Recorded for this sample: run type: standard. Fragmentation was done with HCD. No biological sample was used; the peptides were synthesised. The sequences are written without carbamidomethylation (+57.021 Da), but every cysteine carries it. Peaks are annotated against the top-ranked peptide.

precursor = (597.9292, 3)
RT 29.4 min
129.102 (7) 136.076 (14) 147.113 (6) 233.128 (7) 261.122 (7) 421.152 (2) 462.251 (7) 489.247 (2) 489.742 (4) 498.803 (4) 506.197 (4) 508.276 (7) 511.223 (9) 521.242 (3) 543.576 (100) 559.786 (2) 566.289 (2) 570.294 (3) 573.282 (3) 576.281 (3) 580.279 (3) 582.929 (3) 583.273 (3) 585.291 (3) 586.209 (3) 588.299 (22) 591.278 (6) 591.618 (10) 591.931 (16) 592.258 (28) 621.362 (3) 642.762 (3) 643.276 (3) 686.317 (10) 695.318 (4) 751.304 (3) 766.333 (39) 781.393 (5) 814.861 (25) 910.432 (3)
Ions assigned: 129.102 -> y(1)-H2O | 136.076 -> immonium Y | 147.113 -> y(1) | 233.128 -> a(2) | 261.122 -> b(2) | 421.152 -> b(3) | 506.197 -> b(8)²⁺ | 508.276 -> y(4) | 511.223 -> y(12)³⁺ | 521.242 -> y(8)²⁺ | 543.576 -> y(13)³⁺ | 576.281 -> y(9)-H2O²⁺ | 585.291 -> y(9)²⁺ | 586.209 -> b(9)²⁺ | 591.931 -> precursor-H2O³⁺ | 592.258 -> precursor-NH3³⁺ | 621.362 -> y(5) | 642.762 -> b(10)²⁺ | 686.317 -> y(11)²⁺ | 751.304 -> b(6) | 766.333 -> y(12)²⁺ | 781.393 -> y(6) | 814.861 -> y(13)²⁺ | 910.432 -> y(7)
Possible peptides:
  YPCSDKMECLPTYK	99%
PTMs: only the fixed ones
Calculated mass: 1790.7678 Da
Precursor error: -1.1 ppm
Explained intensity: 79%
Cleavages seen: 10 of 13
Measured neutral mass: 1790.766 Da
Order taken from the database: S4-D5, P11-Y13